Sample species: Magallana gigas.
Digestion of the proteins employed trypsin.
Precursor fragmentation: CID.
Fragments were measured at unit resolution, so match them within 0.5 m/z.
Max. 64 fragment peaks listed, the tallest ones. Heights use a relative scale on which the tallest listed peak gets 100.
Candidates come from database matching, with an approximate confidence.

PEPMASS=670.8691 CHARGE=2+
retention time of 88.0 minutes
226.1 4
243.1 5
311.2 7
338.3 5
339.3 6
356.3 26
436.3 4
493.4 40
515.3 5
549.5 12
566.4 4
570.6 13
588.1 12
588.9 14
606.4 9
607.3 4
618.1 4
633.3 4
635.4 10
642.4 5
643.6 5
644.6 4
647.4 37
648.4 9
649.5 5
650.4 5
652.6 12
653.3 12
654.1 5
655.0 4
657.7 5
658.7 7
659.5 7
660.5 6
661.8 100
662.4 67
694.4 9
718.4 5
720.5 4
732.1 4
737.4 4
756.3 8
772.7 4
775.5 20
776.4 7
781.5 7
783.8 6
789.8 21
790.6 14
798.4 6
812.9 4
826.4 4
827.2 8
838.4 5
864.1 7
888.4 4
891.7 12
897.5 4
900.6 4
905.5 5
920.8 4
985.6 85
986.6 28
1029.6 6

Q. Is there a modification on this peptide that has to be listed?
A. No reportable modification.

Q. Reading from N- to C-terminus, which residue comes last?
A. Arginine [R].

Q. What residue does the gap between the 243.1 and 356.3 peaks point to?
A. Observed 113.2, residue mass 113.1, matched to leucine or isoleucine (L/I).

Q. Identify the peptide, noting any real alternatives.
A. QNIPLGAPEFVR (0.99)

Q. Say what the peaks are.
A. 226.1 b2-NH3; 243.1 b2; 338.3 b3-H2O; 339.3 b3-NH3; 356.3 b3; 436.3 b4-NH3; 493.4 y9^2+; 566.4 b5; 606.4 b6-NH3; 607.3 b6-NH3 isotope; 647.4 y5; 648.4 y5 isotope; 661.8 precursor-H2O^2+; 694.4 b7; 718.4 y6; 775.5 y7; 776.4 y7 isotope; 985.6 y9; 986.6 y9 isotope

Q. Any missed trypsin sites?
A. Zero.

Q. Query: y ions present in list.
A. y5, y6, y7 and y9.